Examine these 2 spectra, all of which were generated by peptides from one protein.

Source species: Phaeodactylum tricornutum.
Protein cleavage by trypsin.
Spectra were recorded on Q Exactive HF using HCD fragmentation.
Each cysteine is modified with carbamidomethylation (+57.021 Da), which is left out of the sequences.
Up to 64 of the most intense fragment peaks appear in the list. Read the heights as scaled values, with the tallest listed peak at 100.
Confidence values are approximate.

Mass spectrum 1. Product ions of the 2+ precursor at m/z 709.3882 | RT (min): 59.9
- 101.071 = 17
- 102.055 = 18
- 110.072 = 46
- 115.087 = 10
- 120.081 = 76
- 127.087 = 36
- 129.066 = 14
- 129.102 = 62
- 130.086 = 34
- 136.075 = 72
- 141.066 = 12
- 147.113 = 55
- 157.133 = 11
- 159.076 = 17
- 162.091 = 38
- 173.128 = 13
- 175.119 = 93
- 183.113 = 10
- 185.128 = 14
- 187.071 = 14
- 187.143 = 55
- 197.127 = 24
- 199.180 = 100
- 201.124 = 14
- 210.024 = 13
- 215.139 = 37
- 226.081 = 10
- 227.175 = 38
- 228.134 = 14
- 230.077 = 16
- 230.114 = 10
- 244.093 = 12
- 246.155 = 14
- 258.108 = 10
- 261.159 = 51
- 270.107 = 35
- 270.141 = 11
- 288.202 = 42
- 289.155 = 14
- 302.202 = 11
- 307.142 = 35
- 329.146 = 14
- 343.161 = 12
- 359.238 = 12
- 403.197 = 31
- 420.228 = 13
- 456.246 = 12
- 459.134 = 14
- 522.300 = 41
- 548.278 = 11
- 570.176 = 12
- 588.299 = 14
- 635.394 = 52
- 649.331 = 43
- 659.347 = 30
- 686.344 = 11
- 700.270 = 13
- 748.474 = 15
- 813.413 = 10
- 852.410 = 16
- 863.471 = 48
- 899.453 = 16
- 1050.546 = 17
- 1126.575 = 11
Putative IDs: {"ILNDVTITQLCK": "near certain, 99%"}
Matched peaks: [(199.180, "a2"), (129.102, "y1-H2O"), (147.113, "y1"), (863.471, "y7"), (649.331, "y5"), (227.175, "b2"), (307.142, "y2"), (130.086, "y1-NH3"), (403.197, "y3-NH3"), (101.071, "imm(Q)"), (329.146, "int NDV"), (420.228, "y3"), (343.161, "int LND"), (456.246, "b4"), (548.278, "y4")]

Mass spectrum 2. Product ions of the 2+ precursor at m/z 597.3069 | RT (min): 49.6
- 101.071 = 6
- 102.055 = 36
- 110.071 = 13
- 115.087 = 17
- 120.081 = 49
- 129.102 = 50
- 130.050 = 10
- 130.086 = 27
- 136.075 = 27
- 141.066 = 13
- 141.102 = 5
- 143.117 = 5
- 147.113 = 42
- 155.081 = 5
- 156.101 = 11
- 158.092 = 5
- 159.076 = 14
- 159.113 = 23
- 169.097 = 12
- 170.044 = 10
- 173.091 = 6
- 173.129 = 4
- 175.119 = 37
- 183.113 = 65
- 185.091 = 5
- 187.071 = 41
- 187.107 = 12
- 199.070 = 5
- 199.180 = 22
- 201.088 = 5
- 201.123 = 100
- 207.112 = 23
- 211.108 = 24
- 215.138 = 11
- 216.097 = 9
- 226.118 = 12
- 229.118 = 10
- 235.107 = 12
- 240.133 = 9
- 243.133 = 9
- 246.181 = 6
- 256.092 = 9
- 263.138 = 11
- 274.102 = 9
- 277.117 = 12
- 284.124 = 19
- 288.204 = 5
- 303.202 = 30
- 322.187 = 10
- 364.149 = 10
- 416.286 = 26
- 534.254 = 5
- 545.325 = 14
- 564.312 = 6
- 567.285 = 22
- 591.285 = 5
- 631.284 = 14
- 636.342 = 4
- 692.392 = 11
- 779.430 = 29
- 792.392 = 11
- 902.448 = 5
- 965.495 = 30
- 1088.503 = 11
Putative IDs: {"EVGESFELGVK": "near certain, 99%"}
Matched peaks: [(201.123, "a2"), (129.102, "y1-H2O"), (120.081, "imm(F)"), (147.113, "y1"), (187.071, "int GE"), (102.055, "a1"), (965.495, "y9"), (303.202, "y3"), (779.430, "y7"), (130.086, "y1-NH3"), (416.286, "y4"), (211.108, "b2-H2O"), (207.112, "int SF-CO"), (159.076, "int GE-CO"), (545.325, "y5"), (235.107, "int SF"), (277.117, "int FE"), (692.392, "y6"), (215.138, "int EL-CO"), (229.118, "b2"), (364.149, "int ESF"), (243.133, "int EL"), (256.092, "int GES-H2O"), (274.102, "int GES"), (246.181, "y2")]

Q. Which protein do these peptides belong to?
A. porphobilinogen synthase (PTTT1_LOCUS27503, A0A8J9X5R7).

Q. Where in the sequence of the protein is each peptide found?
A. EVGESFELGVK (59-69), ILNDVTITQLCK (135-146).

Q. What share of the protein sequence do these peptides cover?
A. Of 165 residues, they cover 23 (14%).